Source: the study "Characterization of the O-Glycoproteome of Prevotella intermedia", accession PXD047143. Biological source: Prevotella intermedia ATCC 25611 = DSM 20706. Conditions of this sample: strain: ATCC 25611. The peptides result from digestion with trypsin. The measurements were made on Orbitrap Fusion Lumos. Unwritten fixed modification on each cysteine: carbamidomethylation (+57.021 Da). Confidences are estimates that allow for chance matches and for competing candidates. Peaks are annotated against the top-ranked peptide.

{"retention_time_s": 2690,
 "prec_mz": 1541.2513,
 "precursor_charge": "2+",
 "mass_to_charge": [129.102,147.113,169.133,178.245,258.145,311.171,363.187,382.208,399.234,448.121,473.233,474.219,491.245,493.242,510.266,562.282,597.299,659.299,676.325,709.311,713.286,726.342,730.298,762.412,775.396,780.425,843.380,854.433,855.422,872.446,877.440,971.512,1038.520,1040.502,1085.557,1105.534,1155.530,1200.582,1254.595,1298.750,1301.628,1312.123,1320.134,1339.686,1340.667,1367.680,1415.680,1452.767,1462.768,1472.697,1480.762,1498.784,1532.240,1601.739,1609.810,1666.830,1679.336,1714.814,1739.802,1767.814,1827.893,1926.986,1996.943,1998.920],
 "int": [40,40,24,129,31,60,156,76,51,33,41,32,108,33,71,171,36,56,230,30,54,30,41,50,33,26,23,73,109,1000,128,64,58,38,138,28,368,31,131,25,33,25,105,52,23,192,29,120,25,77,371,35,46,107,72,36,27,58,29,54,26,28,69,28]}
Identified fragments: y1 = 147.11; y3 = 363.19; y4 = 491.25; y5 = 562.28; y6 = 676.33; y7 = 775.40; y8 = 872.45; y9 = 971.51; y10 = 1085.56; y11 = 1200.58; y12 = 1301.63; y13 = 1415.68; y14 = 1472.70; y15 = 1601.74; y16 = 1714.81; y17 = 1827.89; y18 = 1926.99; y23²⁺ = 1320.13; b6 = 762.41; b7 = 877.44; b8 = 1040.50; b9 = 1155.53; b10 = 1254.60; b11 = 1367.68; b12 = 1480.76; b13 = 1609.81; b14 = 1666.83; b17 = 1996.94; b19²⁺ = 1105.53; y1-H2O = 129.10; y2-H2O = 258.15; y4-H2O = 473.23; y4-NH3 = 474.22; y6-NH3 = 659.30; y8-H2O = 854.43; y8-NH3 = 855.42; a11 = 1339.69; a12 = 1452.77; precursor-H2O²⁺ = 1532.24; int. NVP = 311.17; int. PVNA = 382.21; int. PVNAQ = 510.27; int. PVNAQS = 597.30
Peptide: IITDYRDYDVLIEGNTDNVPVNAQSEK [99%]
Calculated monoisotopic mass: 3080.4938 Da
Precursor error: -1.9 ppm
Cleavages seen: 21 of 26
Observed mass: 3080.488 Da
Order not fixed by the main ion series: I1-D4, Y5-R6, S25-E26